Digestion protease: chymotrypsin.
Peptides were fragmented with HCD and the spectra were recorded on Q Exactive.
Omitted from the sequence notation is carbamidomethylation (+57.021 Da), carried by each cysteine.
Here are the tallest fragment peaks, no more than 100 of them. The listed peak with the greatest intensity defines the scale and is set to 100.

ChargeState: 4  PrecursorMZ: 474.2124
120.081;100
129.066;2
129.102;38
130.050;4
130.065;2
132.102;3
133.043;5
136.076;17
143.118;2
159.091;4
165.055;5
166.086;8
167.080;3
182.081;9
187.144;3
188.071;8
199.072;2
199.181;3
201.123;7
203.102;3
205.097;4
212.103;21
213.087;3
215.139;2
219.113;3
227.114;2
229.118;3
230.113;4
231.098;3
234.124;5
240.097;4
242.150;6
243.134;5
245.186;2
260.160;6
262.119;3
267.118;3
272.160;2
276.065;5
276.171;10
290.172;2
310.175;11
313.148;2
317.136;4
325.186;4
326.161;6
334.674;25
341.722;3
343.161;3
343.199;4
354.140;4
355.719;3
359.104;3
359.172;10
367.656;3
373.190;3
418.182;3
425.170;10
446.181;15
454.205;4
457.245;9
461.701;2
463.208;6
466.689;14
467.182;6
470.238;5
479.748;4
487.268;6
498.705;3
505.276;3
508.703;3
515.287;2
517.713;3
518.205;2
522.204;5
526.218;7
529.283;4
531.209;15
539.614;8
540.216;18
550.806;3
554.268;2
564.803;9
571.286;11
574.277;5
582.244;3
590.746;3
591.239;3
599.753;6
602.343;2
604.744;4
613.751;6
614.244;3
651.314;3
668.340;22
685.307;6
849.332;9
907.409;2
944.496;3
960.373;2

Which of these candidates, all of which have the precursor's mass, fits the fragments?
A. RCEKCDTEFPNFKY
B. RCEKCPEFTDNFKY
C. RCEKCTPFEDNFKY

A - RCEKCDTEFPNFKY. A count of matched b and y ions gives 14 for A, 8 for B and 9 for C.

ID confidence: 99%
Interpreted peaks:
| m/z | ion |
|---|---|
| 120.081 | immonium F |
| 133.043 | immonium C(cam) |
| 136.076 | immonium Y |
| 182.081 | y1 |
| 203.102 | internal TE-CO |
| 212.103 | internal PN |
| 213.087 | internal TE-H2O |
| 231.098 | internal TE |
| 234.124 | internal NF-CO |
| 262.119 | internal NF |
| 276.065 | internal CD |
| 276.171 | internal FK |
| 310.175 | y2 |
| 317.136 | b2 |
| 326.161 | y5-NH3++ |
| 334.674 | y5++ |
| 359.172 | internal FPN |
| 367.656 | b5++ |
| 418.182 | a3 |
| 425.170 | b6++ |
| 446.181 | b3 |
| 457.245 | y3 |
| 466.689 | b7-H2O++ |
| 467.182 | b7-NH3++ |
| 487.268 | internal PNFK |
| 531.209 | b8-H2O++ |
| 540.216 | b8++ |
| 571.286 | y4 |
| 574.277 | b4 |
| 604.744 | b9-H2O++ |
| 613.751 | b9++ |
| 651.314 | y5-NH3 |
| 668.340 | y5 |
| 849.332 | b6 |